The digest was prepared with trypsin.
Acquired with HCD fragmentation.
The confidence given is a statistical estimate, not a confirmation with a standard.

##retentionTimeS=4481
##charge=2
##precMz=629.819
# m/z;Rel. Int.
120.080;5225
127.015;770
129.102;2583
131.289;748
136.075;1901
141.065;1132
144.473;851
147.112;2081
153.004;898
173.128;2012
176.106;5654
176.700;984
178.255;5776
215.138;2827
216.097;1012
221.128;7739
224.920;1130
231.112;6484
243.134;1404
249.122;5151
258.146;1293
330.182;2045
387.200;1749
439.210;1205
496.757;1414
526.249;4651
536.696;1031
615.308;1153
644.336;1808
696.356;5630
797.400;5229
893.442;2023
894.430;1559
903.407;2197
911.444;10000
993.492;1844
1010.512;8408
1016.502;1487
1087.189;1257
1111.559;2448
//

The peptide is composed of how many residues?
Residue count: 11.

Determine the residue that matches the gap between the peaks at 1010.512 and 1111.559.
That is a gap of 101.047, so it matches threonine (T) (residue mass 101.048).

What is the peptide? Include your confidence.
FTVNTGISYEK (confidence 0.99)

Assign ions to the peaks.
immonium F at 120.080, y1-H2O at 129.102, immonium Y at 136.075, y1 at 147.112, int(NT) at 216.097, a2 at 221.128, b2-H2O at 231.112, b2 at 249.122, y2-H2O at 258.146, b3-H2O at 330.182, y9-H2O++ at 496.757, y4 at 526.249, y6 at 696.356, y7 at 797.400, y8 at 911.444, y9-NH3 at 993.492, y9 at 1010.512, y10 at 1111.559

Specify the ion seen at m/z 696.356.
It is y6 at m/z 696.356: the last 6 residues (GISYEK), charge 1+.

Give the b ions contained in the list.
b2.

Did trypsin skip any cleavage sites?
None present.

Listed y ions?
y1, y4, y6, y7, y8, y9 and y10.